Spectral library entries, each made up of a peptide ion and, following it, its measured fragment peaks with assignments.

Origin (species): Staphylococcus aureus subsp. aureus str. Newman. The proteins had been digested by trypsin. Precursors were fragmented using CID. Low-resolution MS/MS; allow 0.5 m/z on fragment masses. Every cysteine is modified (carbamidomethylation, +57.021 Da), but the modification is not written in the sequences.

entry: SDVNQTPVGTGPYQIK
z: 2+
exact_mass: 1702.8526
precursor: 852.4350
peak_mz, Relative intensity, label
544.34, 6, b5
593.36, 4, 
610.21, 5, 
611.32, 11, 
627.41, 9, b6-18
628.32, 12, b6-17
645.35, 28, b6
646.35, 7, b6 isotope
648.44, 7, y5
693.18, 9, y13-18^2+
702.11, 8, y13^2+
705.50, 21, y6
706.61, 5, y6 isotope
742.70, 5, 
751.71, 5, y14^2+
770.77, 3, 
779.76, 5, 
806.50, 6, y7
807.70, 4, 
823.62, 5, b8-18
824.52, 5, b8-17
830.79, 11, 
834.88, 31, 
835.62, 9, 
836.39, 4, 
841.62, 5, b8
843.66, 8, prec-18^2+
863.60, 28, y8
864.63, 10, y8 isotope
981.58, 5, b10-18
982.79, 4, 
999.62, 5, b10
1000.62, 4, b10 isotope
1041.75, 6, y10-18
1042.76, 4, y10-18 isotope
1059.66, 100, y10
1060.70, 44, y10 isotope
1160.79, 28, y11
1161.84, 12, y11 isotope
1558.01, 4, b15
Confidence: secure, 99%

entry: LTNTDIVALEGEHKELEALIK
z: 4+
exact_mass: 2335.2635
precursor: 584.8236
peak_mz, Relative intensity, label
215.20, 3, b2
503.83, 4, 
527.42, 11, 
545.33, 3, b5
555.15, 2, 
560.51, 10, y15^3+
567.35, 3, 
576.07, 8, 
634.12, 14, y11^2+
636.72, 4, 
640.41, 5, b6-18
641.60, 4, 
658.38, 7, b6
670.28, 11, y18^3+
670.98, 2, 
689.70, 3, 
698.72, 15, y12^2+
702.53, 31, 
708.42, 100, y19^3+
726.88, 4, 
730.74, 3, 
736.11, 20, y20-18^3+ or y20-17^3+
739.60, 5, 
740.59, 3, 
742.04, 43, y20^3+
742.73, 5, 
745.37, 22, 
755.18, 22, y13^2+
755.99, 3, 
757.29, 3, b7
790.75, 39, y14^2+
791.66, 8, 
810.50, 2, b8-18
828.69, 4, 
840.34, 16, y15^2+
841.15, 4, 
896.91, 4, 
954.35, 12, y17^2+
955.21, 3, 
1004.84, 6, y18^2+
Confidence: secure, 99%

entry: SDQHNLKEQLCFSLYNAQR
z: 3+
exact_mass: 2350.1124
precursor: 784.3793
peak_mz, Relative intensity, label
488.44, 22, y4
543.75, 21, 
577.53, 18, 
597.49, 17, b10^2+
600.24, 17, 
651.43, 75, y5
668.60, 17, b11-18^2+ or y16-18^3+
674.60, 18, y16^3+
677.66, 31, b11^2+
686.52, 17, 
695.47, 40, b6
705.63, 24, 
711.48, 77, 
712.46, 18, 
732.20, 18, 
742.30, 15, 
749.50, 24, 
750.84, 30, b12^2+
751.71, 23, 
752.68, 16, 
764.58, 32, y6
766.67, 25, 
773.15, 25, 
775.50, 19, 
829.35, 20, y13^2+
842.85, 15, 
851.50, 100, y7
852.57, 23, y7 isotope
877.57, 28, 
878.63, 26, 
932.92, 24, b15^2+
942.95, 41, y15^2+
998.68, 50, y8
999.74, 29, y8 isotope
1011.38, 40, y16^2+
1041.70, 16, 
1153.78, 39, 
1158.75, 36, y9
1159.70, 30, y9 isotope
1198.71, 16, 
Confidence: secure, 99%